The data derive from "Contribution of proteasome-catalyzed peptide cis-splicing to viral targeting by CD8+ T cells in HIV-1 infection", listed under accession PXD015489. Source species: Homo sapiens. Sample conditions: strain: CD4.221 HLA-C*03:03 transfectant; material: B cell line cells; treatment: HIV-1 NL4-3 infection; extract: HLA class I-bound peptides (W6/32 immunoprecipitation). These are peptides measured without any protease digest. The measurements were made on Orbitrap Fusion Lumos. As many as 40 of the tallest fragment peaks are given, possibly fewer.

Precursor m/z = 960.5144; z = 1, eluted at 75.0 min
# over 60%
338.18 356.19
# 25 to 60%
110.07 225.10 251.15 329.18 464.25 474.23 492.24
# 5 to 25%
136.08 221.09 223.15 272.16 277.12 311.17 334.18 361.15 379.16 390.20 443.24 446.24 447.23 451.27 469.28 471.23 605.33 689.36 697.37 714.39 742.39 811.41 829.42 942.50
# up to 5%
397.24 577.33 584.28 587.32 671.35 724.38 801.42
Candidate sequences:
* SALGYLHSL: 30%
* SAIGYIHSL: 30%
* SALGYLHSI: 20%
* SAIGYLHSL: 15%
I/L variants: identical fragment masses.
Precursor neutral mass: 959.507 Da
What each peak is (first sequence):
110.07 → H immonium
136.08 → Y immonium
221.09 → int GY
223.15 → int LH-CO
225.10 → int HS
251.15 → int LH
272.16 → b3
311.17 → b4-H2O
329.18 → b4
334.18 → int LGY
338.18 → y3-H2O
356.19 → y3
451.27 → y4-H2O
464.25 → a5
469.28 → y4
471.23 → int GYLH
474.23 → b5-H2O
492.24 → b5
577.33 → a6
587.32 → b6-H2O
605.33 → b6
671.35 → y6-H2O
689.36 → y6
714.39 → a7
724.38 → b7-H2O
742.39 → b7
801.42 → a8
811.41 → b8-H2O
829.42 → b8
942.50 → p-H2O